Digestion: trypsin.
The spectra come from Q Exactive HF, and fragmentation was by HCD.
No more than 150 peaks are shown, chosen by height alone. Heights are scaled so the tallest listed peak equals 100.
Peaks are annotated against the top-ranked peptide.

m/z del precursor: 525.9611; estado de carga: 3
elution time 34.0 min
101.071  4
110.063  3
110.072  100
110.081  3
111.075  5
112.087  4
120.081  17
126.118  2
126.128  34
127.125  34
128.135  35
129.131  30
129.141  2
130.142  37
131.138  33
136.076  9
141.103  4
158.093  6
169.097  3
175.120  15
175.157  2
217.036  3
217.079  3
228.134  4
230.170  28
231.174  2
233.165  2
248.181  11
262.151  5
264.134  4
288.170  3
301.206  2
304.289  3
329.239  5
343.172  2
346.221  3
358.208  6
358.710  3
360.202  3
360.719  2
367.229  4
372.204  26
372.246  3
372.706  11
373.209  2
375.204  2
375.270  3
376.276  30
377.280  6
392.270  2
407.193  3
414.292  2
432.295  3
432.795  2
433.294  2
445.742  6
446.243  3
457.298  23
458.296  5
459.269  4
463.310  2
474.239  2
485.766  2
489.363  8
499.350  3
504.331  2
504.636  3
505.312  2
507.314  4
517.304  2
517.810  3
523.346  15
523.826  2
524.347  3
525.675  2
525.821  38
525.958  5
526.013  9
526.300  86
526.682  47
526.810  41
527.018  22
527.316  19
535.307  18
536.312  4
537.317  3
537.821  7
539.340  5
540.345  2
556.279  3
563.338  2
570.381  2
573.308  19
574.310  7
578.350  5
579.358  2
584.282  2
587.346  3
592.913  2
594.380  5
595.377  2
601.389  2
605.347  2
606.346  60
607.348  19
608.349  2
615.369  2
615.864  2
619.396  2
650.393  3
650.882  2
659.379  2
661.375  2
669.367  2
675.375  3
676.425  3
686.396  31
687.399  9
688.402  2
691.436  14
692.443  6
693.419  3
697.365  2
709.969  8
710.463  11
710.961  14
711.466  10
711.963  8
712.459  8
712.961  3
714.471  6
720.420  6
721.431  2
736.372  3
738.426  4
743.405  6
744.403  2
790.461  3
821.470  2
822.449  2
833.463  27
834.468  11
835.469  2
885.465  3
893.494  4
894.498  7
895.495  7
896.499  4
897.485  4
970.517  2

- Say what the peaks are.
  y1	175.12
y3	360.20
y4	459.27
y5	573.31
y6	686.40
y7	833.46
y8	970.52
y8++	485.77
b1	301.21
b2	372.25
b3	535.31
b4	606.35
b5	743.41
b5++	372.20
b6++	445.74
y1-NH3	158.09
y3-NH3	343.17
y5-NH3	556.28
y6-NH3	669.37
b3-H2O	517.30
a3	507.31
a4	578.35
parent+++	525.96
internal LN	228.13
internal FLN	375.20
imm Q	101.07
imm H	110.07
imm R-NH3	112.09
imm F	120.08
imm Y	136.08
whole tag	230.17
reporter	126.12
reporter	126.13
reporter	127.13
reporter	128.14
reporter	129.13
reporter	129.14
reporter	130.14
reporter	131.14
imm H isotope	111.08
whole tag isotope	231.17
b5++ isotope	372.71
b5++ 2nd isotope	373.21
b6++ isotope	446.24
b3 isotope	536.31
b3 2nd isotope	537.32
y5 isotope	574.31
a4 isotope	579.36
b4 isotope	607.35
b4 2nd isotope	608.35
y6 isotope	687.40
y6 2nd isotope	688.40
b5 isotope	744.40
y7 isotope	834.47
y7 2nd isotope	835.47

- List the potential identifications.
  (tmt)-AAYAHFLNVQGR, 99%

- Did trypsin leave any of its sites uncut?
  Missed sites: 0.

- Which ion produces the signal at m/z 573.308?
  Identity of m/z 573.308: y5 - the last 5 residues (NVQGR), charge 1+.